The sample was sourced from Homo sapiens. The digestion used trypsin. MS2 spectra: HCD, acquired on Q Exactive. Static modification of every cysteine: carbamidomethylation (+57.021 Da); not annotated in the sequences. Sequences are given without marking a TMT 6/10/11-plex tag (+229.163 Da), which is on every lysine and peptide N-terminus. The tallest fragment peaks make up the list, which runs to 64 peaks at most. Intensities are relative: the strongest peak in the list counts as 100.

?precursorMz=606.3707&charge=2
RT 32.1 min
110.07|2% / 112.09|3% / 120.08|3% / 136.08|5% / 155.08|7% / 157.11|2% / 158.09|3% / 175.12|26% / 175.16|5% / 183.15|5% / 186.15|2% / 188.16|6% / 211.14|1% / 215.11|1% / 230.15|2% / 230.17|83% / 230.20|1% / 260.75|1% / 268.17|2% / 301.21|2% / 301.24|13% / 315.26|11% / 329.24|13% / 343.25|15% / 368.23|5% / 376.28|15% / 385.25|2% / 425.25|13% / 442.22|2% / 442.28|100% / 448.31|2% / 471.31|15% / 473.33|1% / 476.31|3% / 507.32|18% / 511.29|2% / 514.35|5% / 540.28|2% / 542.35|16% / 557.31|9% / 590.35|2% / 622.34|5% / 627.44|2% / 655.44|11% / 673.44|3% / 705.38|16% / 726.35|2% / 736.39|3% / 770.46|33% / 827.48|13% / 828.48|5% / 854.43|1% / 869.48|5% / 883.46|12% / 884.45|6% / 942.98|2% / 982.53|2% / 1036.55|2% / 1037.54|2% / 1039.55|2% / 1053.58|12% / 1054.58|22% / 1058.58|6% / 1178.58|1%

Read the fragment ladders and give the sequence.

Precursor neutral mass is 1210.727 Da (m/z 606.3707, charge state 2+).

Reading the y ions from the C-terminus, with water plus a proton (19.018) as the start:
y1 175.12: +156.10 = R
y3 385.25: +210.13 = a gap that fits L/I + P (order open)
y4 442.28: +57.03 = G
y5 557.31: +115.03 = a gap consistent with D
y 869.48: +312.17 = a gap of unknown composition
From the final y ion to the full peptide (MH+): 342.25 = L/I with the terminal +229.16

From a start of one proton (1.007), the b ions read from the N-terminal end:
b1 343.25: +342.24 = L/I with the terminal +229.16
b2 471.31: +128.06 = Q
b3 542.35: +71.04 = A
b4 655.44: +113.09 = L/I
b5 770.46: +115.02 = a gap consistent with D
b6 827.48: +57.02 = G
Step from the final b ion to the whole peptide (MH+ - H2O): 366.24 = a gap of unknown composition

These steps get as far as LQAL(115.02 Da)G(210.13 Da)R, leaving the gaps open. I and L are not distinguished.

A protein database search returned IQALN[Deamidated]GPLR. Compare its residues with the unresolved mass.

- N[Deamidated]: calculated 115.027, observed 115.02
- PL: calculated 210.137, observed 210.13
The peptide's calculated mass is 1210.724 Da.

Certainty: firm, 99%
Labelled peaks:
  175.12 y1
  385.25 y3
  442.28 y4
  557.31 y5
  869.48 y8
  343.25 b1
  471.31 b2
  542.35 b3
  655.44 b4
  770.46 b5
  827.48 b6
  157.11 y1-H2O
  158.09 y1-NH3
  368.23 y3-NH3
  425.25 y4-NH3
  540.28 y5-NH3
  315.26 a1
  514.35 a3
  627.44 a4
  155.08 internal GP
  183.15 internal PL-CO
  211.14 internal PL
  268.17 internal GPL
  112.09 immonium R-NH3
  230.17 cleaved tag